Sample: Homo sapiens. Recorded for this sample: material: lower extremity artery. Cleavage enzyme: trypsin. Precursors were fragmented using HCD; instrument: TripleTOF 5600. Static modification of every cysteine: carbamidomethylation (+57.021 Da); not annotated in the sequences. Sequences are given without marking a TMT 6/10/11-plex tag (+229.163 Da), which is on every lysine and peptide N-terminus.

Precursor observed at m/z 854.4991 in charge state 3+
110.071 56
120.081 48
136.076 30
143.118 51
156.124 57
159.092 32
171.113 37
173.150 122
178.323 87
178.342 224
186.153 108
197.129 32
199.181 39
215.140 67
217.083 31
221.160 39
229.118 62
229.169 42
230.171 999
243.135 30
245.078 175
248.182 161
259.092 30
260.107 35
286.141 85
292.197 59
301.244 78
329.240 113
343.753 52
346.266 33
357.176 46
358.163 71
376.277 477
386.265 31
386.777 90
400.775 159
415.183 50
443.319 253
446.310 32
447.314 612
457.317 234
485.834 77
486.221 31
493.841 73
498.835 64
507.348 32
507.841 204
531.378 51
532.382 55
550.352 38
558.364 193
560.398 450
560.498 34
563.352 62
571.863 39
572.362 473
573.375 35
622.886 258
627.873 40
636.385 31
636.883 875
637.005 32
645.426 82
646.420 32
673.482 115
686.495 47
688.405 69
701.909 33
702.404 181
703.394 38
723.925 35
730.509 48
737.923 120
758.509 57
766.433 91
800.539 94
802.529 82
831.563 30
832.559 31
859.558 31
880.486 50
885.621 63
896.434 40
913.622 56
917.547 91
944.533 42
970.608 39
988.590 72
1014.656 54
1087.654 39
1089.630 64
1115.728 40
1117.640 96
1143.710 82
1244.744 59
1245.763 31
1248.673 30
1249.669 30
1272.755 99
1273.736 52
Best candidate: VKNLTEEMAGLDEIIAK (very strong)
Molecular formula: C105[13C]12H200N23[15N]3O34S
Mass error: +0.0 ppm
Backbone bonds with an ion: 16 of 16
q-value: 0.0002
Labelled peaks: 143.118 [GL-CO internal] | 171.113 [GL internal] | 197.129 [LT-H2O internal] | 215.140 [LT internal] | 217.083 [DE-CO internal] | 229.118 [LD internal] | 230.171 [tag ion] | 243.135 [EI internal] | 245.078 [DE internal] | 259.092 [EE internal] | 260.107 [MAG internal] | 286.141 [GLD internal] | 301.244 [a1] | 329.240 [b1] | 343.753 [b2²⁺] | 357.176 [AGLD internal] | 358.163 [LDE internal] | 376.277 [y1] | 400.775 [b3²⁺] | 415.183 [GLDE internal] | 447.314 [y2] | 457.317 [b4²⁺] | 498.835 [b5-H2O²⁺] | 507.841 [b5²⁺] | 560.398 [y3] | 563.352 [b6-H2O²⁺] | 572.362 [b6²⁺] | 627.873 [b7-H2O²⁺] | 636.883 [b7²⁺] | 673.482 [y4] | 686.495 [b2] | 702.404 [b8²⁺] | 737.923 [b9²⁺] | 766.433 [b10²⁺] | 800.539 [b3] | 802.529 [y5] | 880.486 [b12²⁺] | 913.622 [b4] | 917.547 [y6] | 1087.654 [y8] | 1115.728 [a6] | 1143.710 [b6] | 1272.755 [b7]